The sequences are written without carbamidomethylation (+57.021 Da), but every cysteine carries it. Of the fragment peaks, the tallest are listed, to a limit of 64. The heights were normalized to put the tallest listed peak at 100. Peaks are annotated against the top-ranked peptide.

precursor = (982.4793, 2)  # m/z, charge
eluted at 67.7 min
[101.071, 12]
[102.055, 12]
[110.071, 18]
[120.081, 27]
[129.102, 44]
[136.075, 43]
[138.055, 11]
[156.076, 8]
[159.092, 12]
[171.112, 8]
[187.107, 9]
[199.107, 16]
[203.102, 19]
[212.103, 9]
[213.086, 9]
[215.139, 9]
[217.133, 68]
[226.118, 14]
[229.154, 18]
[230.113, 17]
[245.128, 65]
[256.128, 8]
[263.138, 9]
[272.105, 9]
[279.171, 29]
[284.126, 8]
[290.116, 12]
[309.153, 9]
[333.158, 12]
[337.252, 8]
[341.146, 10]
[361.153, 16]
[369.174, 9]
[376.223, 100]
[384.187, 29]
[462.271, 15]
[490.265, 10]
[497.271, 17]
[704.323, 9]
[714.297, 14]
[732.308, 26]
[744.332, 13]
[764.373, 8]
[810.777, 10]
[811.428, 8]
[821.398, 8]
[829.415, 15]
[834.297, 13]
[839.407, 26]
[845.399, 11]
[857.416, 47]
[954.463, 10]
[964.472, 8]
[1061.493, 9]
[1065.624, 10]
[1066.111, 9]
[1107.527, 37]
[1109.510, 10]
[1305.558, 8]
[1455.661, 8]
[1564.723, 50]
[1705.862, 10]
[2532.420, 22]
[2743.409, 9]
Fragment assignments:
  101.071 immonium Q
  120.081 immonium F
  212.103 int(TGA-H2O)
  226.118 int(GAP)
  230.113 int(TGA)
  256.128 int(PTG)
  272.105 b3-H2O
  279.171 y2
  290.116 b3
  333.158 a4
  361.153 b4
  376.223 y3
  384.187 int(PTGQ)
  490.265 y4
  497.271 int(PTGQL)
  744.332 b8
  839.407 b9-H2O
  857.416 b9
  954.463 b10
  1107.527 y11
Top hit: MTGAPTGQLPTGSSSTNPFL (confidence 90%)
PTMs: none; Precursor mass error: +4.3 ppm; Share of listed intensity explained: 39%; Backbone bonds with an ion: 8 of 19; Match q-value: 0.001; Precursor neutral mass: 1962.944 Da

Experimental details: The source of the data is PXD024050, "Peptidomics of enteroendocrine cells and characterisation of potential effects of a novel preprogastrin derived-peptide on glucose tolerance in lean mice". The sample was sourced from Mus musculus. These are peptides measured without any protease digest. Instrument: Q Exactive.